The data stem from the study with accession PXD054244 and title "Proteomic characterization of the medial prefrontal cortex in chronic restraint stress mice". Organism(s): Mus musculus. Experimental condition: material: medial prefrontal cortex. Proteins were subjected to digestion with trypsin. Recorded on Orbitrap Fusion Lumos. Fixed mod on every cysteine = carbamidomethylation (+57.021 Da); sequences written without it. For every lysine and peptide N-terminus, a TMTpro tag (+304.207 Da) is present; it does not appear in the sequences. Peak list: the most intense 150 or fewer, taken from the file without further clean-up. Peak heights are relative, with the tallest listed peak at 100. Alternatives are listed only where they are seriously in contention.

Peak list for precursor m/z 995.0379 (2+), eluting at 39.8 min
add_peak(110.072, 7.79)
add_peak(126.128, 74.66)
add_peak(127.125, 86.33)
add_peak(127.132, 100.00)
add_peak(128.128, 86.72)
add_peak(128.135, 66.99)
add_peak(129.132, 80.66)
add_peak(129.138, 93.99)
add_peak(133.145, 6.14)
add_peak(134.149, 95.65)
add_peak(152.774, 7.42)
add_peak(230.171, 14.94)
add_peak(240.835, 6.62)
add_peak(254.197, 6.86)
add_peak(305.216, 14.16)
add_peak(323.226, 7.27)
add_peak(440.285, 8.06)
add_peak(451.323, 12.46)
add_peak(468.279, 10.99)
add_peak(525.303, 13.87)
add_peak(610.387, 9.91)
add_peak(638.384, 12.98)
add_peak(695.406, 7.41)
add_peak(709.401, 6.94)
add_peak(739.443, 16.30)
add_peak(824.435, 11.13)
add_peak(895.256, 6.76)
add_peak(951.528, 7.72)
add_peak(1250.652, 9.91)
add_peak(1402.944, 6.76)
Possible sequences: {"YGLTPDTLDEEK": 0.99}
Mods: only the fixed ones; Elemental formula: C76[13C]14H143N15[15N]4O30; Matched intensity: 92%; Bonds covered: 8 of 11; Protein match: Teneurin-2 (Tenm2, Q9WTS5); Order not shown by the fragments: P5-D6, T7-L8
Explained peaks: [(127.132, "reporter"), (134.149, "reporter"), (129.138, "reporter"), (128.128, "reporter"), (127.125, "reporter"), (129.132, "reporter"), (126.128, "reporter"), (128.135, "reporter"), (739.443, "b4"), (305.216, "whole tag"), (525.303, "b2"), (638.384, "b3"), (451.323, "y1"), (824.435, "y4"), (468.279, "b1"), (610.387, "a3"), (1250.652, "y8"), (440.285, "a1"), (951.528, "b6"), (709.401, "y3"), (133.145, "reporter")]